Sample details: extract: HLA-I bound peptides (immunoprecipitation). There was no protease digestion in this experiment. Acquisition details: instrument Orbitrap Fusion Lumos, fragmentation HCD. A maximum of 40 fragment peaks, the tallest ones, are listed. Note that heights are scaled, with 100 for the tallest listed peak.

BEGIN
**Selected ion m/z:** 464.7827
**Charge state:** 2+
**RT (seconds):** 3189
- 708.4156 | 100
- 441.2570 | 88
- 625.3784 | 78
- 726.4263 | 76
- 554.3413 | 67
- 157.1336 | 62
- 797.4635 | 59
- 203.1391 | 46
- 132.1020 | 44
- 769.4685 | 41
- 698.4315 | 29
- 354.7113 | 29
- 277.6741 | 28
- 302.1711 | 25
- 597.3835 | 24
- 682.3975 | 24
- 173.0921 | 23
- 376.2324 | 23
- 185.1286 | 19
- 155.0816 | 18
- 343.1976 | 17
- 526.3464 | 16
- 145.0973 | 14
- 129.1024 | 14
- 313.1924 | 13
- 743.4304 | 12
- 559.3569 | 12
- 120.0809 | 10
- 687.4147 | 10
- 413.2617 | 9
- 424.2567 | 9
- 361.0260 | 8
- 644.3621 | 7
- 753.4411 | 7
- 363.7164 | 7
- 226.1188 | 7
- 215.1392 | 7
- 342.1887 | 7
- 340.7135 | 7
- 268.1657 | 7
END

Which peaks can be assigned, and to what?
y1 (132.1020), y2 (203.1391), b3 (342.1887), b4 (441.2570), b5 (554.3413), b5^2 (277.6741), b6 (625.3784), b6^2 (313.1924), b7 (726.4263), b7^2 (363.7164), b8 (797.4635), y2-H2O (185.1286), b7-H2O (708.4156), b7-H2O^2 (354.7113), a4 (413.2617), a5 (526.3464), a6 (597.3835), a7 (698.4315), a8 (769.4685), int. AT-CO (145.0973), int. AT-H2O (155.0816), int. AT (173.0921)

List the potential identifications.
RANVIATAL, probability 0.99

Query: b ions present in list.
b3, b4, b5, b6, b7 and b8.

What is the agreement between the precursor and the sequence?
Taking 464.7824 as the calculated m/z, the error equals +0.7 ppm.